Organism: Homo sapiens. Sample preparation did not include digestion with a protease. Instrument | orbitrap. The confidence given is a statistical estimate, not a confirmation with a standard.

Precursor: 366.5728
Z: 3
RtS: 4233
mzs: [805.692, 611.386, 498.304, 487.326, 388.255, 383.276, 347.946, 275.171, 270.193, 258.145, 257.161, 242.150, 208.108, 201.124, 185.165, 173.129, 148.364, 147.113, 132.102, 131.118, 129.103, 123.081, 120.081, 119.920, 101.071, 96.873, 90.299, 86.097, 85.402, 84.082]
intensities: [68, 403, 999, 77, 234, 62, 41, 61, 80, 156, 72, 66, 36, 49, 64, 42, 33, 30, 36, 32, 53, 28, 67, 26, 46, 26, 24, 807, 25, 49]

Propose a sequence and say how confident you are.
RIIDLVLQK
Probability correct: 0.99

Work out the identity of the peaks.
immonium K-NH3 at 84.082; immonium L/I at 86.097; immonium Q at 101.071; y1-H2O at 129.103; y1 at 147.113; internal LQ at 242.150; y2-H2O at 257.161; y2-NH3 at 258.145; b2 at 270.193; y2 at 275.171; b3 at 383.276; y3 at 388.255; y4 at 487.326; b4 at 498.304; b5 at 611.386